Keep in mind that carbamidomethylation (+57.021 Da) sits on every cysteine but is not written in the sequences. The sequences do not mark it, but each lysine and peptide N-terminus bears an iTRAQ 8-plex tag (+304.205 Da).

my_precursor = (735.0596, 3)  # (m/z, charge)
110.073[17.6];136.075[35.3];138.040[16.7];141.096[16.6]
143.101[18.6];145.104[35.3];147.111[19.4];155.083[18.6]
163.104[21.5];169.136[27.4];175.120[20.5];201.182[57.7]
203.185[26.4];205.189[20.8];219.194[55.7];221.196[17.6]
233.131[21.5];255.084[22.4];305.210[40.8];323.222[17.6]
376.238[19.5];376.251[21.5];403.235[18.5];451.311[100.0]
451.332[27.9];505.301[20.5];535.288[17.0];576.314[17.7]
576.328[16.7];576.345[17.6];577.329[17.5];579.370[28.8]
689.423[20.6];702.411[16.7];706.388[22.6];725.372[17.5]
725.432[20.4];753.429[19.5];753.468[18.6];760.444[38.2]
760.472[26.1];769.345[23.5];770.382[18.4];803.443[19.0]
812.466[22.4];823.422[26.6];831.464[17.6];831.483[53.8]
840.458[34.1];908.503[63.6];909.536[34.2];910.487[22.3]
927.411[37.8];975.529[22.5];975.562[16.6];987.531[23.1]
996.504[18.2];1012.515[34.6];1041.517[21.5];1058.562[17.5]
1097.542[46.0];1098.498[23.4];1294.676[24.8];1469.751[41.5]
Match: AEALAALNSAFSSSGAK (confidence 99%)
Theoretical neutral mass: 2202.2106 Da
Error: -24.3 ppm
Share of listed intensity explained: 27%
Bonds covered: 12 of 16
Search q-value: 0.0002
Observed mass: 2202.157 Da
Fragment matches: {"305.210": "whole tag", "376.251": "b1", "451.311": "y1", "505.301": "b2", "576.328": "b3", "579.370": "y3", "689.423": "b4", "753.429": "y5", "760.444": "b5", "823.422": "y6-NH3", "831.483": "b6", "840.458": "y6", "987.531": "y7", "1058.562": "y8"}

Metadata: Species: Arachis hypogaea. Sample details: run type: fraction series; material: shell; extract: high-pH reversed-phase peptide fraction; itraq channels: mixed treatment conditions. Protein digestion was performed with trypsin. Spectrometer: TripleTOF 5600.